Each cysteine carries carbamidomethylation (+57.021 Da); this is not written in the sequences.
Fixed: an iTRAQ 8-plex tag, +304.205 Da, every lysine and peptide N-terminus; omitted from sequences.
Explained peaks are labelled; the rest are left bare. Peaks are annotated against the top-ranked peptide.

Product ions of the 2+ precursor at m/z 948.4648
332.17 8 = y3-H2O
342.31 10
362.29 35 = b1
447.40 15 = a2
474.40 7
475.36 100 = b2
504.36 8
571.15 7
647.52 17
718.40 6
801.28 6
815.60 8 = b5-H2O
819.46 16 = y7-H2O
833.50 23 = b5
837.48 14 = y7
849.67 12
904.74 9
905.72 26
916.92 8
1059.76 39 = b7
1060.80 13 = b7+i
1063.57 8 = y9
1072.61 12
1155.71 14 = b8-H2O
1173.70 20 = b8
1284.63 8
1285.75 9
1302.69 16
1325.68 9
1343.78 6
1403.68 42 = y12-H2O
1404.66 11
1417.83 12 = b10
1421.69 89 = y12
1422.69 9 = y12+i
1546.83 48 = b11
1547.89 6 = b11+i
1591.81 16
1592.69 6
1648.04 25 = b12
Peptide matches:
1. GIPNM[Oxidation]LLNDEETET	98%
Modified residues: oxidation on M5
Elemental formula: C72[13C]7H130N19[15N]O31S
Calculated mass: 1894.9137 Da
Intensity explained: 72%
Cleavages seen: 8 of 13
Protein match: Multifunctional methyltransferase subunit TRM112-like protein (Trmt112, B2RYS9)
Residues: 112-125
Order not shown by the fragments: P3-M5, D9-E10, E13-T14

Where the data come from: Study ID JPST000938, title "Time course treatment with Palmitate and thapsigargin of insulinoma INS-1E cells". The sample analysed here came from Rattus rattus. Sample conditions: material: INS-1E insulinoma cells; strain: INS-1E. Enzymatic digestion was performed using trypsin. MS instrument: LTQ Orbitrap Velos | fragmentation: CID. Fragment m/z values are accurate only to about 0.5.